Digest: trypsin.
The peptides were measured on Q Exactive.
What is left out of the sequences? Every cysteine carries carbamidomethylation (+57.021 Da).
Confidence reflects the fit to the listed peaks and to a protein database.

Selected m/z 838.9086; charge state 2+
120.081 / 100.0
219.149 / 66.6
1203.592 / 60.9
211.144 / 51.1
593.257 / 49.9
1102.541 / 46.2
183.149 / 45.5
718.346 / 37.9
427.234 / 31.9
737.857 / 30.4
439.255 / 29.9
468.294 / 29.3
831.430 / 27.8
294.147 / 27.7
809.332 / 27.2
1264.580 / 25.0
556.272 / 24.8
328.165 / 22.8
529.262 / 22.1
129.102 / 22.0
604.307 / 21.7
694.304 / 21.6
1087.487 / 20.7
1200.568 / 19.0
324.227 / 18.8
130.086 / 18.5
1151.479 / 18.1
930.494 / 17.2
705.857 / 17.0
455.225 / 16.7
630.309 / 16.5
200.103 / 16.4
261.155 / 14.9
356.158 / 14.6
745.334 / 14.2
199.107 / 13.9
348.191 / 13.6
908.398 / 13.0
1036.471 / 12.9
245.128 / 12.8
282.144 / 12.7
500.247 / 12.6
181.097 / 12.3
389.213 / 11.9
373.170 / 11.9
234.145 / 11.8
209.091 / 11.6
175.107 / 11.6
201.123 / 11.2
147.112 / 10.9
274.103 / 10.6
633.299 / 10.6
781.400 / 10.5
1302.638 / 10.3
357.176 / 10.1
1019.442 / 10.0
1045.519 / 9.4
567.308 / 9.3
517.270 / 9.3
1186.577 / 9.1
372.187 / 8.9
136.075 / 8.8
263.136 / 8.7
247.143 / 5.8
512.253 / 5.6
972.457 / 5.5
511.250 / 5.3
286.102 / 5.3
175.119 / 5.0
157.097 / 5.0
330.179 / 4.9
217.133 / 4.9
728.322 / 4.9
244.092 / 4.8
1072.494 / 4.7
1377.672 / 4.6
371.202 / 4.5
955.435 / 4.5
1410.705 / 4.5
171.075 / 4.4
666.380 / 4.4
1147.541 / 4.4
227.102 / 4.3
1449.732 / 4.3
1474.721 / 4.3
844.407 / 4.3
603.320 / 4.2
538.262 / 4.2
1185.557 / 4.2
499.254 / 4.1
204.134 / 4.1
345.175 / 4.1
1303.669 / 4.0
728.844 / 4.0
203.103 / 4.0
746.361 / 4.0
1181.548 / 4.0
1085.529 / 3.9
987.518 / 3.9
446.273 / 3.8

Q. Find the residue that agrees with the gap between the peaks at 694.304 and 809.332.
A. For a gap of 115.028, the match is aspartate (D), with residue mass 115.027.

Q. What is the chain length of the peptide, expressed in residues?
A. Its length is 15 residues.

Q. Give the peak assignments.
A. y1 +K 147.112, y2 +M(ox) 294.147, y5 +PSD 593.257, y6 +T 694.304, y7 +D 809.332, y8 +V 908.398, y9 +Q 1036.471, y10 +D 1151.479, y11 +L 1264.580, y12 +L 1377.672, y13 +P 1474.721, y13(2+) 737.857, b2 +TT 203.103, y1-18 129.102, y1-17 130.086, y3-64 345.175, y5-64 529.262, y6-64 630.309, y7-64 745.334, y8-64 844.407, y9-64 972.457, y9-17 1019.442, y10-64 1087.487, y11-64 1200.568, y13-64 1410.705, y13-64(2+) 705.857, y13-18(2+) 728.844, b3-18 282.144, a2 175.107, internal PLL 324.227, internal LDQ 357.176, internal PLLD 439.255, internal PLLDQ 567.308, internal PLLDQV 666.380

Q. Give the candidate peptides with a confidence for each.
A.
  TTPLLDQVDTPSDM(ox)K: secure

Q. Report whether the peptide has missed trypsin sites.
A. It has none.